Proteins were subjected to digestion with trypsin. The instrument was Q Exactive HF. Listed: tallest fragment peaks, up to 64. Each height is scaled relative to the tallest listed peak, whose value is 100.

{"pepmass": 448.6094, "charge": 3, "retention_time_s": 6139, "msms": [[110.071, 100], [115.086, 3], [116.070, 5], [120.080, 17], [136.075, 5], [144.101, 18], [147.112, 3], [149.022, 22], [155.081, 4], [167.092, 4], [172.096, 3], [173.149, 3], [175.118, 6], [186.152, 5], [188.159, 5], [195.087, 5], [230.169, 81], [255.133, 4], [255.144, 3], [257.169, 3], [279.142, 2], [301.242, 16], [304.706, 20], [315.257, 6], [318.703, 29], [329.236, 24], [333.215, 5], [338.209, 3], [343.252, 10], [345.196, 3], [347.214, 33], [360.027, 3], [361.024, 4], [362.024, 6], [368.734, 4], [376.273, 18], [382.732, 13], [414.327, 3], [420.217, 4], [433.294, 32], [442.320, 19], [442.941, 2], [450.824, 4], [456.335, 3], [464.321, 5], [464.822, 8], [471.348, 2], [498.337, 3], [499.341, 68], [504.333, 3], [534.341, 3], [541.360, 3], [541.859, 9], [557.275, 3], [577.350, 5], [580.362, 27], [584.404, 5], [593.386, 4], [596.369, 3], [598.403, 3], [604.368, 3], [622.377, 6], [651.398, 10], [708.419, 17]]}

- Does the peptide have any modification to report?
  Yes. Reportable: a TMT 6/10/11-plex tag on the N-terminus and a TMT 6/10/11-plex tag on K9.

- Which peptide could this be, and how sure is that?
  [TMT6plex]-VLGHGAFGK[TMT6plex] - near certain, 99%

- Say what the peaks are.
  376.273,y1
433.294,y2
580.362,y3
651.398,y4
708.419,y5
329.236,b1
442.320,b2
499.341,b3
318.703,b4^2
347.214,b5^2
382.732,b6^2
338.209,b5-H2O^2
301.242,a1
414.327,a2
471.348,a3
167.092,internal GH-CO
195.087,internal GH
110.071,immonium H
120.080,immonium F
230.169,cleaved tag

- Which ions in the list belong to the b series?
  b1, b2, b3, b4, b5 and b6.

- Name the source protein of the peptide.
  Vascular endothelial growth factor receptor 3 (Flt4, P35917, Mus musculus), residues 850 to 858 (not unique: other genes encoding it, 2).

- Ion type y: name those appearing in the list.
  y1, y2, y3, y4 and y5.

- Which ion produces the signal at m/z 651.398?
  Ion y4 is the peak at m/z 651.398: the last 4 residues (AFGK), charge 1+.